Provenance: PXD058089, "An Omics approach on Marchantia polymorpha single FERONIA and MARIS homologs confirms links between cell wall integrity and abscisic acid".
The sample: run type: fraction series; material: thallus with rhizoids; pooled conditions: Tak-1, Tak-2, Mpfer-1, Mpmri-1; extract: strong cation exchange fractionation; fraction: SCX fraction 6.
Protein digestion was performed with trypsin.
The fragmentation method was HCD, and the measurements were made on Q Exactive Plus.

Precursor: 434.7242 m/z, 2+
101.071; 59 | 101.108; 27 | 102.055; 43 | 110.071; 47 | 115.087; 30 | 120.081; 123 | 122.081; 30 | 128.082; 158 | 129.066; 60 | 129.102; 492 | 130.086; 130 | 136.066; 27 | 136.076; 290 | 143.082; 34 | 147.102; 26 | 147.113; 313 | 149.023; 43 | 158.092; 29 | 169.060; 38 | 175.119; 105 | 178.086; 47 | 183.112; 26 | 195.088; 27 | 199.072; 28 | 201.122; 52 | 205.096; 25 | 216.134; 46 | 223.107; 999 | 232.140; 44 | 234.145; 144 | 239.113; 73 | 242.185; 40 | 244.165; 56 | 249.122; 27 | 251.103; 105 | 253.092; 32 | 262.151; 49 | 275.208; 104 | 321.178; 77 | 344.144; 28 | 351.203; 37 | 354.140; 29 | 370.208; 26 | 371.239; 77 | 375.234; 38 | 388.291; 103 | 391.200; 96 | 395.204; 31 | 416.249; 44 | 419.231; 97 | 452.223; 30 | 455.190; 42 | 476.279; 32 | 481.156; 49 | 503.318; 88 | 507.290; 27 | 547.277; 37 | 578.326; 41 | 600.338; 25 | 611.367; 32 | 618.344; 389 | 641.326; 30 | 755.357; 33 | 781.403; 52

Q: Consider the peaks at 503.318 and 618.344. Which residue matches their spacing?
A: The spacing of 115.026 matches aspartate (D), whose residue mass is 115.027.

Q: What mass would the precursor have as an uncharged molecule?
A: A neutral mass of 867.434 Da follows from (m/z − 1.00728) × 2.

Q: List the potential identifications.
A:
1. SYDDIKK (confident)

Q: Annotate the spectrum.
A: 101.108: Imm-K, 129.102: y_1-H2O, 130.086: y_1-NH3, 136.076: Imm-Y, 147.113: y_1, 223.107: a_2, 242.185: internal IK, 251.103: b_2, 275.208: y_2, 344.144: internal DDI, 388.291: y_3, 481.156: b_4, 503.318: y_4, 600.338: y_5-H2O, 618.344: y_5, 781.403: y_6

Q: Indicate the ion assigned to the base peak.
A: The ion observed at m/z 223.107 is a_2. It represents the first 2 residues (SY), charge 1+, minus CO.

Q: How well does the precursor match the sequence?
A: Error in ppm: +0.1 (calculated m/z 434.7242).